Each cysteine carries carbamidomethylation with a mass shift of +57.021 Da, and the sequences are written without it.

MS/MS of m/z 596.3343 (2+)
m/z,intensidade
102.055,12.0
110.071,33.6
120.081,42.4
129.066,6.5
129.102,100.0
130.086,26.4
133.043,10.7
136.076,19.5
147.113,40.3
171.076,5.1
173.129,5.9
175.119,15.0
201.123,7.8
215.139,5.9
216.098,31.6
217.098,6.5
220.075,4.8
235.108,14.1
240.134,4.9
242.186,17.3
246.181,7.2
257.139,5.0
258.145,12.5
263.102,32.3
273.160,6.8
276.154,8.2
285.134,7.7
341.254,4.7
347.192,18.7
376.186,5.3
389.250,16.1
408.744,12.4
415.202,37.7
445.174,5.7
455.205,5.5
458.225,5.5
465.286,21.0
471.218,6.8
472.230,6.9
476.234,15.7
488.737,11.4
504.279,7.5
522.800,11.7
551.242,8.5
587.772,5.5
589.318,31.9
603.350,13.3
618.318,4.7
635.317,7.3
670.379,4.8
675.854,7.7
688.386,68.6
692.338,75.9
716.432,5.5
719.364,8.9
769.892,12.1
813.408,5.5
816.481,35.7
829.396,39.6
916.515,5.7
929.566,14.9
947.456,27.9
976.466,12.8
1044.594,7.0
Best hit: FDLKVIEAEK - 99%
Mods: none | Molecular formula: C55H90N12O17 | Monoisotopic mass: 1190.6547 Da | Share of listed intensity explained: 55% | Bonds covered: 9 of 9 | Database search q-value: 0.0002 | Protein match: Myosin-binding protein C, cardiac-type (MYBPC3, Q14896) | Location: 90-99 | Organism: Homo sapiens | Order taken from the database: none
Peak assignments: y1 147.113, y2 276.154, y3 347.192, y4 476.234, y5 589.318, y6 688.386, y7 816.481, y7²⁺ 408.744, y8 929.566, y8²⁺ 465.286, y9 1044.594, y9²⁺ 522.800, b2 263.102, b3 376.186, b4 504.279, b5 603.350, b6 716.432, b8 916.515, y1-H2O 129.102, y1-NH3 130.086, y2-H2O 258.145, y4-H2O 458.225, y6-H2O 670.379, a2 235.108, int LK 242.186, int LKV 341.254, E immonium 102.055, F immonium 120.081

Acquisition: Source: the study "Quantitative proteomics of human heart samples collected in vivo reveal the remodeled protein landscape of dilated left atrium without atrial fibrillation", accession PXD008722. Organism: Homo sapiens. Experimental condition: material: right atrium biopsy; clinical group: mitral valve regurgitation; fraction: 11. Protease for the digest: trypsin. Recorded with HCD fragmentation (instrument: Q Exactive).